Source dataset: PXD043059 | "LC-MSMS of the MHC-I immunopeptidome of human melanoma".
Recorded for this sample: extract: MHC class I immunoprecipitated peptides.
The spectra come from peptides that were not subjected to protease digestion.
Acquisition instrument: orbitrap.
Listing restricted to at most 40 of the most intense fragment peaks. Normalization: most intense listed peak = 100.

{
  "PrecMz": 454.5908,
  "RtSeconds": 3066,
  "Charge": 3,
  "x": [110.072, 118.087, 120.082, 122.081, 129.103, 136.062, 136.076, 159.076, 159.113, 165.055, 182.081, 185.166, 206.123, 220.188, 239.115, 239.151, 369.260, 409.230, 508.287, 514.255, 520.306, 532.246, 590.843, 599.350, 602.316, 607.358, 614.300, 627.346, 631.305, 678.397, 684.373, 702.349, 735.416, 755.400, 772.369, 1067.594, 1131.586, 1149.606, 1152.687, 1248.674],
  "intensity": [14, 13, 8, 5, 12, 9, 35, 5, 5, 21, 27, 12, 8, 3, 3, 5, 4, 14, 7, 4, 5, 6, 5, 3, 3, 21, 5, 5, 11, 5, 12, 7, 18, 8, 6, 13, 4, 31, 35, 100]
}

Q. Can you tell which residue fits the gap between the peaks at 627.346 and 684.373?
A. Gap of 57.027 observed, consistent with residue mass 57.021 for glycine (G).

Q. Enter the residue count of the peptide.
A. A total of 12 residues.

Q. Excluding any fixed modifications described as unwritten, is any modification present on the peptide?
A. None to report.

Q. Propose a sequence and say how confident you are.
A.
  IVREEGAVRGLY, probability 99%

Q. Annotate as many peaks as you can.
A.
182.081: y1+
508.287: y4+
607.358: y5+
678.397: y6+
735.416: y7+
1149.606: y10+
1248.674: y11+
369.260: b3+
627.346: b5+
684.373: b6+
755.400: b7+
1067.594: b10+
590.843: b11++
1131.586: y10-H2O+
185.166: a2+
599.350: a5+
136.076: Imm-Y

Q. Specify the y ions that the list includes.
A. y1, y4, y5, y6, y7, y10 and y11.

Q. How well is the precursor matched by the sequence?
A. By calculation the m/z is 454.5894, which means an error of +3.1 ppm.

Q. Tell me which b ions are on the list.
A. b3, b5, b6, b7, b10 and b11.